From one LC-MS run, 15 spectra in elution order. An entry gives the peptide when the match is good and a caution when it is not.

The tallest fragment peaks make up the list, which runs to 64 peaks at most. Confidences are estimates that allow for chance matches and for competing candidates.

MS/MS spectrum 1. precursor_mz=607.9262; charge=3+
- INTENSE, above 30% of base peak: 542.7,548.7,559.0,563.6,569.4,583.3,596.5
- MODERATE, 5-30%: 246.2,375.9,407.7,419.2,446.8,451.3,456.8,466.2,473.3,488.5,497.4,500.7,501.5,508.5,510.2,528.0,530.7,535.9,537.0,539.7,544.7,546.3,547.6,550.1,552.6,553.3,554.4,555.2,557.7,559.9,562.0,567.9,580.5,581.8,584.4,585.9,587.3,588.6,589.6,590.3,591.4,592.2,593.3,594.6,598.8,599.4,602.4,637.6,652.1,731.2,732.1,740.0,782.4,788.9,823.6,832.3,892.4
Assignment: (+304.21)-NC(+57.02)ES(+79.97)DTEENIAR [70%]; or (+304.21)-NC(+57.02)ESDT(+79.97)EENIAR [15%]
Fragment annotation, taking the likeliest candidate: [(602.4, "y5"), (473.3, "y4"), (546.3, "b6²⁺"), (497.4, "b6-H3PO4²⁺"), (788.9, "b10²⁺"), (246.2, "y2"), (892.4, "b5-H3PO4"), (557.7, "y9²⁺"), (419.2, "b1"), (562.0, "b7-H3PO4²⁺"), (832.3, "y7"), (740.0, "b10-H3PO4²⁺")]

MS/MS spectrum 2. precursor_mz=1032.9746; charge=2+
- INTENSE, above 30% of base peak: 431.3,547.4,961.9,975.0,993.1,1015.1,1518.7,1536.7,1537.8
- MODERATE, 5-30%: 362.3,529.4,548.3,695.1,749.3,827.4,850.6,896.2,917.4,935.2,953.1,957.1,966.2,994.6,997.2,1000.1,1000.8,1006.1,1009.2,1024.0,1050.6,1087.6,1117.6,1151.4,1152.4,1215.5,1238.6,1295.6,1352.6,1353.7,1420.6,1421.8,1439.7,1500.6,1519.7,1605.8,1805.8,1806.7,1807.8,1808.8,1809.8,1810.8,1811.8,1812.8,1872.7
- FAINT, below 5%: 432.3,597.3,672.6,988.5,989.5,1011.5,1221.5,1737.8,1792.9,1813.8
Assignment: (+304.21)-GS(+79.97)PSGGSTAETSDTASIR [99%]
Fragment annotation: [(1536.7, "y16"), (431.3, "b2-H3PO4"), (547.4, "y5"), (1537.8, "y16 iso1"), (1518.7, "b13"), (850.6, "y8"), (1420.6, "b13-H3PO4"), (1352.6, "y14"), (1024.0, "p-H2O²⁺"), (1050.6, "y10"), (1117.6, "b10-H3PO4"), (1421.8, "b13-H3PO4 iso1"), (1215.5, "b10"), (1295.6, "y13"), (548.3, "y5 iso1"), (1353.7, "y14 iso1"), (749.3, "y7"), (917.4, "b8-H3PO4"), (1500.6, "b13-H2O"), (1238.6, "y12"), (1872.7, "b17-H2O"), (1605.8, "y17-H3PO4"), (362.3, "b1"), (827.4, "b6"), (1439.7, "y15"), (988.5, "b9-H3PO4"), (1792.9, "b17-H3PO4"), (672.6, "b5-H3PO4"), (432.3, "b2-H3PO4 iso1")]

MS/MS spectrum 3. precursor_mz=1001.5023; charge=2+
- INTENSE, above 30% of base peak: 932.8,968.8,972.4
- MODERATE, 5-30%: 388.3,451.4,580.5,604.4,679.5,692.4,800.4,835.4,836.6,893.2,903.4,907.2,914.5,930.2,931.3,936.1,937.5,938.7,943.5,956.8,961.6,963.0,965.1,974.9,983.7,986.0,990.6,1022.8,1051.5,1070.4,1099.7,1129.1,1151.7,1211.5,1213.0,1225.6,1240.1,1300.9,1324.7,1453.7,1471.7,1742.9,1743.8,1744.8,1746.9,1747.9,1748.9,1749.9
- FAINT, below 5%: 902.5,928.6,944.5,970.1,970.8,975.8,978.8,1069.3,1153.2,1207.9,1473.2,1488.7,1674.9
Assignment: (+304.21)-S(+79.97)TEC(+57.02)AHPGVVEK(+304.21) [70%]; or (+304.21)-ST(+79.97)EC(+57.02)AHPGVVEK(+304.21) [25%]
Fragment annotation, taking the likeliest candidate: [(932.8, "y6"), (972.4, "b6-H3PO4"), (1070.4, "b6"), (835.4, "b5-H3PO4 or y5"), (679.5, "y3"), (914.5, "y6-H2O"), (451.4, "y1"), (1225.6, "b9-H3PO4"), (580.5, "y2"), (1300.9, "y9"), (1453.7, "b11-H3PO4"), (1324.7, "b10-H3PO4"), (604.4, "b3-H3PO4")]

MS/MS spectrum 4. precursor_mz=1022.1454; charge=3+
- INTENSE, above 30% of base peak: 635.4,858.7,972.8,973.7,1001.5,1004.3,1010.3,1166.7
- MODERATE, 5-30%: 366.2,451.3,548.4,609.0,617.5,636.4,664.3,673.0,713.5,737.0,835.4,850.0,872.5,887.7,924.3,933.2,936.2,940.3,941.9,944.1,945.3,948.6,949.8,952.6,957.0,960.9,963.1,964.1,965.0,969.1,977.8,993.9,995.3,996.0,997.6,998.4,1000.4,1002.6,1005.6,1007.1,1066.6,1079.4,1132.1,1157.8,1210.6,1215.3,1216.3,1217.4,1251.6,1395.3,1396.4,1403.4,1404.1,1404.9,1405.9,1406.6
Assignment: (+304.21)-STQSENQHQGAQDTSDLMS(+79.97)PSK(+304.21) [99%]
Fragment annotation: [(1166.7, "b19-H3PO4²⁺"), (1010.3, "b16²⁺"), (635.4, "y3"), (858.7, "b13²⁺"), (673.0, "b9²⁺"), (948.6, "y6-H3PO4"), (1066.6, "b17²⁺"), (1215.3, "b20-H3PO4²⁺ or b19²⁺"), (451.3, "y1"), (952.6, "b15²⁺"), (636.4, "y3 iso1"), (1132.1, "b18²⁺"), (1079.4, "b7"), (835.4, "y5-H3PO4"), (737.0, "b11²⁺"), (993.9, "y15²⁺"), (609.0, "b8²⁺"), (1251.6, "y9-H3PO4")]

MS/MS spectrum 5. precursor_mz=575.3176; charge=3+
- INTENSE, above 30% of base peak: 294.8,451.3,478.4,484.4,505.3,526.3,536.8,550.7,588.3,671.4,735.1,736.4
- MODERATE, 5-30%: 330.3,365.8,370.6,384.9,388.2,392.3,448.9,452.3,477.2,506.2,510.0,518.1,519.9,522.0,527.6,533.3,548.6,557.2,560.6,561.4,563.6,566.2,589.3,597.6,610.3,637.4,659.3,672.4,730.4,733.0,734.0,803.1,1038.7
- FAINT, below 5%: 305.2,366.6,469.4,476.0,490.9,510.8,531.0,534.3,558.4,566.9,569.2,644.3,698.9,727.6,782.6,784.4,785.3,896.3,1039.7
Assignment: (+304.21)-SLPS(+79.97)PQAAHK(+304.21) [99%]
Fragment annotation: [(478.4, "y6²⁺"), (588.3, "y2"), (451.3, "y1"), (484.4, "b7-H3PO4²⁺"), (671.4, "b4-H3PO4"), (294.8, "y2²⁺"), (505.3, "b2"), (519.9, "b8-H3PO4²⁺"), (448.9, "b6-H3PO4²⁺"), (659.3, "y3"), (1038.7, "b8-H3PO4"), (384.9, "b5-H3PO4²⁺"), (330.3, "y3²⁺"), (365.8, "y4²⁺"), (589.3, "y2 iso1"), (672.4, "b4-H3PO4 iso1"), (533.3, "b7²⁺"), (506.2, "b2 iso1"), (392.3, "b1"), (730.4, "y4"), (610.3, "y8²⁺"), (452.3, "y1 iso1"), (637.4, "b9²⁺"), (1039.7, "b8-H3PO4 iso1")]

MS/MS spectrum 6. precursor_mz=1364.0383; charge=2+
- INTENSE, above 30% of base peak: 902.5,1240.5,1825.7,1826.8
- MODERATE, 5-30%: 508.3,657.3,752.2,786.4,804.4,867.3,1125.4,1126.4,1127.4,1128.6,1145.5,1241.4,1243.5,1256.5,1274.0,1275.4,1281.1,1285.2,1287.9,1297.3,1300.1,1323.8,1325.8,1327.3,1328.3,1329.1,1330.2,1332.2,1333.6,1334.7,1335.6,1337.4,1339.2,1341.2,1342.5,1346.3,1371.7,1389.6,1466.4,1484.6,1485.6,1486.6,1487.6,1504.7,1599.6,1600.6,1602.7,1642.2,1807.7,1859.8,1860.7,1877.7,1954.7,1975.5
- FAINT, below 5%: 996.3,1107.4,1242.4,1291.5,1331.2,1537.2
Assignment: (+304.21)-SS(+79.97)TLEPEDEDDEEDEDTMTR [55%]; or (+304.21)-SST(+79.97)LEPEDEDDEEDEDTMTR [25%]; or (+304.21)-S(+79.97)STLEPEDEDDEEDEDTMTR [20%]
Fragment annotation, taking the likeliest candidate: [(1825.7, "y15"), (1826.8, "y15 iso1"), (902.5, "b5"), (1240.5, "y10"), (1484.6, "y12"), (1125.4, "y9"), (752.2, "y6"), (804.4, "b5-H3PO4"), (508.3, "y4"), (1145.5, "b8-H3PO4"), (1337.4, "y11-H2O"), (1485.6, "y12 iso1"), (1807.7, "y15-H2O"), (1954.7, "y16"), (867.3, "y7"), (1599.6, "y13"), (1243.5, "b8"), (1126.4, "y9 iso1"), (1504.7, "b11-H3PO4"), (1602.7, "b11"), (1877.7, "b14-H3PO4"), (1466.4, "y12-H2O"), (1860.7, "b13"), (1600.6, "y13 iso1"), (1389.6, "b10-H3PO4"), (1241.4, "y10 iso1"), (1107.4, "y9-H2O"), (996.3, "y8")]

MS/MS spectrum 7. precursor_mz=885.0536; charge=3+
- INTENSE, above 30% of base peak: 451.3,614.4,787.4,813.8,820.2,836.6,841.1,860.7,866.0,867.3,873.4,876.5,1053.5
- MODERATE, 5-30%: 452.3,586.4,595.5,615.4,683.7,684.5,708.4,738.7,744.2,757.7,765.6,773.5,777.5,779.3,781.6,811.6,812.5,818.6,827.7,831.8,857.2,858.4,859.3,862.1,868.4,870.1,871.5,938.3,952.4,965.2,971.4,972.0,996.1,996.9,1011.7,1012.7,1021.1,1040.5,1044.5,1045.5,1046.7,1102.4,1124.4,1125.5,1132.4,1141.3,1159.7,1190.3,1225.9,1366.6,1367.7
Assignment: (+304.21)-SGDGSASEENQFS(+79.97)DDEYK(+304.21) [98%]
Fragment annotation: [(841.1, "b13²⁺"), (614.4, "y2"), (451.3, "y1"), (765.6, "y9²⁺"), (1124.4, "b9"), (779.3, "b6"), (1045.5, "y15²⁺"), (938.3, "y12²⁺"), (831.8, "b13-H2O²⁺"), (615.4, "y2 iso1"), (708.4, "y8²⁺ or b5"), (1125.5, "b9 iso1"), (683.7, "b11²⁺"), (1366.6, "b11"), (858.4, "y4"), (1367.7, "b11 iso1"), (971.4, "b16-H3PO4²⁺"), (452.3, "y1 iso1")]

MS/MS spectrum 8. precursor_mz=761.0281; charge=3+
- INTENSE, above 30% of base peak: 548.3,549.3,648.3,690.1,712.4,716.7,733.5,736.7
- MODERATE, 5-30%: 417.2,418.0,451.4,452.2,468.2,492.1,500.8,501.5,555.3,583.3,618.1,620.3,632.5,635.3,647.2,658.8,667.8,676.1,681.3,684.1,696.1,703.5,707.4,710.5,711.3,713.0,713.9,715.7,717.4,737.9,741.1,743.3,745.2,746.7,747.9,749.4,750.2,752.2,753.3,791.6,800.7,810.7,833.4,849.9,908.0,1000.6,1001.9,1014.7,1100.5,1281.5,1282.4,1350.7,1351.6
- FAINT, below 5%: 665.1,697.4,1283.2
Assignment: (+304.21)-YSPTS(+79.97)PTYS(+79.97)PTSPK(+304.21) [90%]
Fragment annotation: [(548.3, "y2"), (736.7, "y4"), (417.2, "y5²⁺"), (451.4, "y1"), (632.5, "y9-H3PO4²⁺ or b8-H2O²⁺"), (681.3, "y9²⁺"), (737.9, "y4 iso1"), (500.8, "y6²⁺"), (635.3, "y3"), (1281.5, "b8"), (676.1, "b9-H3PO4²⁺"), (1282.4, "b8 iso1"), (833.4, "y5"), (555.3, "b2"), (468.2, "b1"), (1350.7, "b9-H3PO4"), (1351.6, "b9-H3PO4 iso1"), (1000.6, "y6"), (1100.5, "b7-H2O")]

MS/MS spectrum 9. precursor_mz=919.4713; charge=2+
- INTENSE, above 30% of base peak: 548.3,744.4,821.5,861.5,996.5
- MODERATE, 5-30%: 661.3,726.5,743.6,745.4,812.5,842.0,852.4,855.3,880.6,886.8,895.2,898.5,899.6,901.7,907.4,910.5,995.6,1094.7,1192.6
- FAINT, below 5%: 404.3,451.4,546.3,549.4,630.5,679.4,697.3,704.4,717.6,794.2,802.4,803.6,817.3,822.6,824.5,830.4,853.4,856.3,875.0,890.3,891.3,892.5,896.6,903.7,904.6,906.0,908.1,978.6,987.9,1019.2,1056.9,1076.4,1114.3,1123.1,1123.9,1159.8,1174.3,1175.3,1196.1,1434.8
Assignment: (+304.21)-VGS(+79.97)LTPPSS(+79.97)PK(+304.21) [50%]; or (+304.21)-VGSLT(+79.97)PPSS(+79.97)PK(+304.21) [45%]
Fragment annotation, taking the likeliest candidate: [(744.4, "b5-H3PO4"), (996.5, "y6"), (548.3, "y2"), (898.5, "y6-H3PO4"), (1192.6, "b9-H3PO4 or y8-H2O"), (745.4, "b5-H3PO4 iso1"), (910.5, "p-H2O²⁺"), (404.3, "b1"), (451.4, "y1"), (1434.8, "y10"), (824.5, "b5-H2O"), (978.6, "y6-H2O"), (802.4, "y4"), (704.4, "y4-H3PO4"), (549.4, "y2 iso1")]

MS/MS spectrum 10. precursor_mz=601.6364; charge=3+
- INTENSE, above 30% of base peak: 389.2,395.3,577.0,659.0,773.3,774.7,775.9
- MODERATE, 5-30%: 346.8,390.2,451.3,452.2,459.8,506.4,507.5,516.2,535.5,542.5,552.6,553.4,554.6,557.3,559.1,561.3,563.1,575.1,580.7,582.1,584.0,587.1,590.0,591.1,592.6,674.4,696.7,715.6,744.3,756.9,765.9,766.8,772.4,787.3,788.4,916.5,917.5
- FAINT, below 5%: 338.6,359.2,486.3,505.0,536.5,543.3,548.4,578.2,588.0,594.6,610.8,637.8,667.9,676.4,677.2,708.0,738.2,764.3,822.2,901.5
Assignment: (+304.21)-GS(+79.97)RSDELLGDLTR [90%]; or (+304.21)-T(+79.97)QASEGEAGHK(+304.21) [5%]
Fragment annotation, taking the likeliest candidate: [(659.0, "b10-H3PO4²⁺"), (395.3, "b5-H3PO4²⁺"), (389.2, "y3"), (916.5, "y8"), (787.3, "y7"), (765.9, "b12-H3PO4²⁺"), (715.6, "b11-H3PO4²⁺"), (772.4, "b4"), (459.8, "b6-H3PO4²⁺"), (516.2, "y9²⁺ or b7-H3PO4²⁺"), (561.3, "y5"), (390.2, "y3 iso1"), (674.4, "y6 or b4-H3PO4"), (788.4, "y7 iso1"), (917.5, "y8 iso1"), (637.8, "y11²⁺"), (764.3, "b11²⁺"), (708.0, "b10²⁺")]

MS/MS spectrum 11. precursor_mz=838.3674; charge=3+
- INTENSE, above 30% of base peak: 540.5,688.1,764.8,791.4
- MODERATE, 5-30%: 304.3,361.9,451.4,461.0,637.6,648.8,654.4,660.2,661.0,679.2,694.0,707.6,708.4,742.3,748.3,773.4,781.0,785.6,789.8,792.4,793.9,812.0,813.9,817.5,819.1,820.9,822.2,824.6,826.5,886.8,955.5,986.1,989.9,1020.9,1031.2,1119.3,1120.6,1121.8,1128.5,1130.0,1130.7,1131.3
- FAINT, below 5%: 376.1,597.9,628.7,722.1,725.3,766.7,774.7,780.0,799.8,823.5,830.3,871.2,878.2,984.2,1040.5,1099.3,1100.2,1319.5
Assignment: (+42.01)-MYTS(+79.97)HEDIGYDLEDDRK(+304.21) [60%]; or (+42.01)-MYT(+79.97)SHEDIGYDLEDDRK(+304.21) [35%]; or (+42.01)-MY(+79.97)TSHEDIGYDLEDDRK(+304.21) [5%]
Fragment annotation, taking the likeliest candidate: [(540.5, "y6²⁺"), (764.8, "y10²⁺"), (660.2, "b10²⁺ or y14-H3PO4³⁺"), (822.2, "y11²⁺"), (742.3, "b5"), (679.2, "y8²⁺"), (781.0, "y16³⁺"), (361.9, "y3²⁺"), (886.8, "y12²⁺"), (789.8, "b13-H3PO4²⁺"), (986.1, "b7"), (304.3, "y2²⁺"), (1121.8, "y16-H3PO4²⁺"), (773.4, "b6-H3PO4"), (451.4, "y1"), (1099.3, "b8"), (871.2, "b6"), (1319.5, "b10"), (597.9, "y7²⁺"), (725.3, "b12-H3PO4²⁺")]

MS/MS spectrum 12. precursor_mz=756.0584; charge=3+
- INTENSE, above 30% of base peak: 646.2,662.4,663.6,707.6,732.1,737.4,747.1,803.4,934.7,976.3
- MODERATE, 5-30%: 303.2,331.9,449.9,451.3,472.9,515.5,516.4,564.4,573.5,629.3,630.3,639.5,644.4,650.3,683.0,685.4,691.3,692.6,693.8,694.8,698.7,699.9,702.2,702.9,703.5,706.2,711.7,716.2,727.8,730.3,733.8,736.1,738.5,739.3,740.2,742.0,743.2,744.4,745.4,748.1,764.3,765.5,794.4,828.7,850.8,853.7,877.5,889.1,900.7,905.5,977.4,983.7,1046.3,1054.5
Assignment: (+304.21)-SSSS(+79.97)SGVPYSPAIPNK(+304.21) [35%]; or (+304.21)-SSSSS(+79.97)GVPYSPAIPNK(+304.21) [30%]; or (+304.21)-SSSSSGVPYS(+79.97)PAIPNK(+304.21) [10%]; or (+304.21)-SSS(+79.97)SSGVPYSPAIPNK(+304.21) [5%]
Fragment annotation, taking the likeliest candidate: [(662.4, "y3"), (737.4, "b12-H2O²⁺"), (646.2, "y9²⁺"), (803.4, "b13²⁺"), (663.6, "y3 iso1"), (976.3, "b7"), (977.4, "b7 iso1"), (331.9, "y3²⁺"), (451.3, "y1"), (644.4, "y3-H2O"), (889.1, "y15-H3PO4²⁺")]

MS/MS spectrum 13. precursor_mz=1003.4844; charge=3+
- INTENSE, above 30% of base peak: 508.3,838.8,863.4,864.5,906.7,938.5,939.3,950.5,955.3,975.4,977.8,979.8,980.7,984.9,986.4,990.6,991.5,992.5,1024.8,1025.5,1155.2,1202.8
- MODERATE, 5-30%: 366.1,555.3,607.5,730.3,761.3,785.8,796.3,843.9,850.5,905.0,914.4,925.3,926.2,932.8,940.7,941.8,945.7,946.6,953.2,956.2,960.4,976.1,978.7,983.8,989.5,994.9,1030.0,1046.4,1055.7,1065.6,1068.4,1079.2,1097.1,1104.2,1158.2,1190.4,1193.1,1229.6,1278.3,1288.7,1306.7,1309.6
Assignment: (+304.21)-SYPQT(+79.97)PPPS(+79.97)PSVDEPNMLVGK(+304.21) [45%]; or (+304.21)-SYPQTPPPS(+79.97)PS(+79.97)VDEPNMLVGK(+304.21) [25%]; or (+304.21)-SYPQT(+79.97)PPPSPS(+79.97)VDEPNMLVGK(+304.21) [10%]; or (+304.21)-S(+79.97)YPQTPPPS(+79.97)PSVDEPNMLVGK(+304.21) [5%]
Fragment annotation, taking the likeliest candidate: [(863.4, "b5-H3PO4"), (1024.8, "y16²⁺"), (508.3, "y2"), (960.4, "b6-H3PO4"), (555.3, "b2"), (976.1, "y15²⁺"), (1306.7, "y9"), (1288.7, "y9-H2O"), (607.5, "y3")]

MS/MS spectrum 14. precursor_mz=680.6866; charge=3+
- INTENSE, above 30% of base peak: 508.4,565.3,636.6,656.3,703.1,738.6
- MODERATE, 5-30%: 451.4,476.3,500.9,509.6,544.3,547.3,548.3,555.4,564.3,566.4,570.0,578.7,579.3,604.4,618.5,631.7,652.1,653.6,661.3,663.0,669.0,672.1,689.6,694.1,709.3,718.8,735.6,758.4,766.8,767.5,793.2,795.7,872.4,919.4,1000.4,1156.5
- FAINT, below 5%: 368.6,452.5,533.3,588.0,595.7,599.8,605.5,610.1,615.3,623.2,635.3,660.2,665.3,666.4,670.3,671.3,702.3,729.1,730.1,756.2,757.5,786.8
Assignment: (+304.21)-TS(+79.97)WIQSSMVAGGK(+304.21) [80%]; or (+304.21)-T(+79.97)SWIQSSMVAGGK(+304.21) [20%]
Fragment annotation, taking the likeliest candidate: [(738.6, "b10²⁺"), (565.3, "y3"), (703.1, "b9²⁺"), (508.4, "y2"), (636.6, "y4"), (653.6, "b8²⁺"), (451.4, "y1"), (661.3, "b3-H3PO4"), (766.8, "b11²⁺"), (795.7, "b12²⁺"), (566.4, "y3 iso1"), (500.9, "b5²⁺"), (872.4, "b4"), (735.6, "y5"), (1000.4, "b5"), (578.7, "b7-H2O²⁺"), (544.3, "b6²⁺"), (548.3, "y3-NH3"), (689.6, "b10-H3PO4²⁺"), (509.6, "y2 iso1"), (604.4, "b8-H3PO4²⁺"), (618.5, "y4-H2O"), (547.3, "y3-H2O"), (452.5, "y1 iso1")]

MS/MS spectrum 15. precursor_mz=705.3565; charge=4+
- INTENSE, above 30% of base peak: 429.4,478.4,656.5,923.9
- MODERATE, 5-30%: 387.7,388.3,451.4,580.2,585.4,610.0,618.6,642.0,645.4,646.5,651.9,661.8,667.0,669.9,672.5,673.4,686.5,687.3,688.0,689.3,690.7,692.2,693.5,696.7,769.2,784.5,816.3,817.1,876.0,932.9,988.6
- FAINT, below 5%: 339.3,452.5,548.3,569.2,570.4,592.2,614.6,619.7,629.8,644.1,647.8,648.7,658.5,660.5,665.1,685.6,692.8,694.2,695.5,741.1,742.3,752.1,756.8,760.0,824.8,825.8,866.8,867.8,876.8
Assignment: (+304.21)-YFDEEFTAQTITIT(+79.97)PPEK(+304.21) [98%]
Fragment annotation: [(923.9, "b13-H2O²⁺"), (429.4, "y5-H3PO4²⁺"), (478.4, "y5²⁺"), (932.9, "b13²⁺"), (451.4, "y1"), (769.2, "b10²⁺"), (642.0, "y8²⁺"), (387.7, "y4²⁺"), (585.4, "y7²⁺"), (988.6, "b5"), (452.5, "y1 iso1")]

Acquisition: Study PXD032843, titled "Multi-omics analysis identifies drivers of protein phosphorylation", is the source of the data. The sample material stems from Mus musculus. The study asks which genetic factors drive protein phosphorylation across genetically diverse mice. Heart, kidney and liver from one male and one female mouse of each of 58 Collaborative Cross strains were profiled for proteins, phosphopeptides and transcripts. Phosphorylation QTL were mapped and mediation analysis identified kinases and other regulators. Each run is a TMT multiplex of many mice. Sample details: strain: Collaborative Cross strains (mixed in multiplex); material: kidney; treatment: fasted 6 hours; extract: Fe-NTA phosphopeptide enrichment; multiplexed samples: male and female mice of 58 Collaborative Cross strains plus pooled reference. Protein digestion was performed with trypsin. Fragmentation: CID. MS2 resolution: low (0.5 m/z tolerance).